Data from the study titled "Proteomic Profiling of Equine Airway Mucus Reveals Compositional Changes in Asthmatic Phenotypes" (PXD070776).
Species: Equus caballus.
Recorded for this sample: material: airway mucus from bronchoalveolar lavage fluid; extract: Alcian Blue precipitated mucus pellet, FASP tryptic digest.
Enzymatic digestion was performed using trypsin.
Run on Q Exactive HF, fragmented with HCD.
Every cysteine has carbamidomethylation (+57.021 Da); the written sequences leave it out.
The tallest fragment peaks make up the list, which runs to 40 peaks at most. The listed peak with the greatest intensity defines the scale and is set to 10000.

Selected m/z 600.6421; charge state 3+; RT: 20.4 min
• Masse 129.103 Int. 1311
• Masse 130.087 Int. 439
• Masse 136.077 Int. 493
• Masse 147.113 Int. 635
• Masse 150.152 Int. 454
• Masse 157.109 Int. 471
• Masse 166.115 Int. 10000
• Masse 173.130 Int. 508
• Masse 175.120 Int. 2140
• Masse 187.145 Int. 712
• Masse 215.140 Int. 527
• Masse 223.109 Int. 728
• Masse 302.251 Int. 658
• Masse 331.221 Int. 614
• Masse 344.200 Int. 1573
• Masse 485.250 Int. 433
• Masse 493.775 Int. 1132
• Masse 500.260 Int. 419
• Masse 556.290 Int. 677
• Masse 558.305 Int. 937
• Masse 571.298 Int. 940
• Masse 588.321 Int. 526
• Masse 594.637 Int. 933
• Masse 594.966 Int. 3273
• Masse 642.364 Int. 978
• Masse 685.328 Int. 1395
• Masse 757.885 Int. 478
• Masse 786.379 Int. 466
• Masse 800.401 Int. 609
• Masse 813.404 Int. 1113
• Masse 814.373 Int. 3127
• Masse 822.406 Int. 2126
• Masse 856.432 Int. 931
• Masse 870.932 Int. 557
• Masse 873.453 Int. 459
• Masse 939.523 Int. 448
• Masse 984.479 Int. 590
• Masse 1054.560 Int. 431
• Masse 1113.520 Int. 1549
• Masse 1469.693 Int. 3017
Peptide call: REAGAAEELGEVAADRR (almost certain)
Elemental formula: C72H122N26O28 | Theoretical neutral mass: 1798.8922 Da | Backbone bonds with an ion: 12 of 16 | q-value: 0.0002 | Protein match: Apolipoprotein B receptor (APOBR, A0A9L0TJI5) | Species: Equus caballus | Observed mass: 1798.904 Da
Peaks accounted for: y1-18 (157.109), y2^2 (166.115), y1 (175.120), y2 (331.221), y6^2 (344.200), b5 (485.250), y9^2 (493.775), y4-17 (500.260), b6 (556.290), y5-17 (571.298), y5 (588.321), precursor-18^3 (594.637), precursor-17^3 (594.966), b7 (685.328), y15^2 (757.885), a8 (786.379), b16^2 (813.404), b8 (814.373), y16^2 (822.406), y8-17 (856.432), y8 (873.453), b10 (984.479), b11 (1113.520), b15 (1469.693)